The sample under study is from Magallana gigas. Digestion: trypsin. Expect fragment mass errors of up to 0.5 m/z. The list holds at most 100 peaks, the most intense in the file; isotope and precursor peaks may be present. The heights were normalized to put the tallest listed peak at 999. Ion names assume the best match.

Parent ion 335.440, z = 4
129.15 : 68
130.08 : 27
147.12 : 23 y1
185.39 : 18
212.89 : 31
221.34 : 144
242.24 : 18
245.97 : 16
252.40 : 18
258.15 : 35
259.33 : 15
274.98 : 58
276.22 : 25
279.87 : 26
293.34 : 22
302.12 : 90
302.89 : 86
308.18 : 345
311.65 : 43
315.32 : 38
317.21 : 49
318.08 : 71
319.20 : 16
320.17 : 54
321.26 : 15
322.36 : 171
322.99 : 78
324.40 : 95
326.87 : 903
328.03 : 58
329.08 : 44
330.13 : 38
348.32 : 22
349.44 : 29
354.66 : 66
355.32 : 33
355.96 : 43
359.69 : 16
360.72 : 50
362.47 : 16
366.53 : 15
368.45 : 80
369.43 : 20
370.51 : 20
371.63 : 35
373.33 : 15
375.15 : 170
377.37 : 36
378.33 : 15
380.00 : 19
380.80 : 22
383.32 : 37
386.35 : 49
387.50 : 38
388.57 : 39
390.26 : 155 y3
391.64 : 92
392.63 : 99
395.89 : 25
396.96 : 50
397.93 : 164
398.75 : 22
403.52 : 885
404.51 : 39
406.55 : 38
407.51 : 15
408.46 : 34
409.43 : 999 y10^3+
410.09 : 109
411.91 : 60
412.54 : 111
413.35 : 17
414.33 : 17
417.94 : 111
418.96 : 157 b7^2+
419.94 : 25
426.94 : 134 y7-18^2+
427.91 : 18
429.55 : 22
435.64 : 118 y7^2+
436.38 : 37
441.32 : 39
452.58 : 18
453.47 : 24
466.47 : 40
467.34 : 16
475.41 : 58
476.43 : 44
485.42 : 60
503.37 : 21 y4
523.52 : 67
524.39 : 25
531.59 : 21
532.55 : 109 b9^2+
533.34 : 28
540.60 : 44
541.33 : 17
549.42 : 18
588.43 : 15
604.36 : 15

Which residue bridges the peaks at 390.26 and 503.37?
A difference of 113.11 is observed; it matches leucine or isoleucine (L/I), residue mass 113.08.

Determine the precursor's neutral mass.
With 1.00728 as the proton mass, (m/z − 1.00728) × 4 = 1337.731 Da.

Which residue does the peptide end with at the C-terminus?
K (lysine).

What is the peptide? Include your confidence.
1) LKQVEHTLNEK - 99%

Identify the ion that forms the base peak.
The peak at m/z 409.43 is the ion y10^3+, which here means the last 10 residues (KQVEHTLNEK), charge 3+.

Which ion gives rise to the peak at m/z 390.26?
m/z 390.26 is assigned as y3, that is, the last 3 residues (NEK), charge 1+.

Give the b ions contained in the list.
b7 and b9.